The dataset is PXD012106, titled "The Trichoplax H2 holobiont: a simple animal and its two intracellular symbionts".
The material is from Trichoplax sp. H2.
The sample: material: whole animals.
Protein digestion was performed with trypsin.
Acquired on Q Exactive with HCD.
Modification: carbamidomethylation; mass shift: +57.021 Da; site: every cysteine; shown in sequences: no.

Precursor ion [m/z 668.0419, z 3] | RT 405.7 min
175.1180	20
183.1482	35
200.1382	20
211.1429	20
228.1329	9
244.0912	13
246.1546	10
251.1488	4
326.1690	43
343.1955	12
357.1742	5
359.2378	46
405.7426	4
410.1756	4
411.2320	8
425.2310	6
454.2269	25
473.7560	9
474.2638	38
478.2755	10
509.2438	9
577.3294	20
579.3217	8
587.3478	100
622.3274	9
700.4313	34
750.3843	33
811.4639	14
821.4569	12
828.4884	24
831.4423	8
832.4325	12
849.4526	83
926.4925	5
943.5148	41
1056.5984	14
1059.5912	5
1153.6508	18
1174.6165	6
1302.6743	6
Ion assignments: {"175.12": "y1", "246.15": "y2", "359.24": "y3", "474.26": "y4", "587.35": "y5", "700.43": "y6", "828.49": "y7", "943.51": "y8", "1056.60": "y9", "1153.65": "y10", "577.33": "y10^2", "831.44": "y15^2", "228.13": "b2", "478.28": "b4", "579.32": "b5", "750.38": "b7", "849.45": "b8", "425.23": "b8^2", "473.76": "b9^2", "1059.59": "b10", "1174.62": "b11", "1302.67": "b12", "811.46": "y7-NH3", "405.74": "y7-H2O^2", "926.49": "y8-NH3", "832.43": "b8-NH3", "200.14": "a2", "821.46": "a8", "183.15": "int PL-CO", "211.14": "int PL", "244.09": "int DQ", "251.15": "int LH", "326.17": "int PLD", "357.17": "int LDQ", "410.18": "int HTGN", "454.23": "int PLDQ"}
Putative peptide: NILHTGNVPLDQIIDIAR [very high]
PTMs: none | Formula: C88H148N26O27 | Share of listed intensity explained: 95% | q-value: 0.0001 | Protein: Large ribosomal subunit protein uL11 (TRIADDRAFT_63074, B3RKQ0)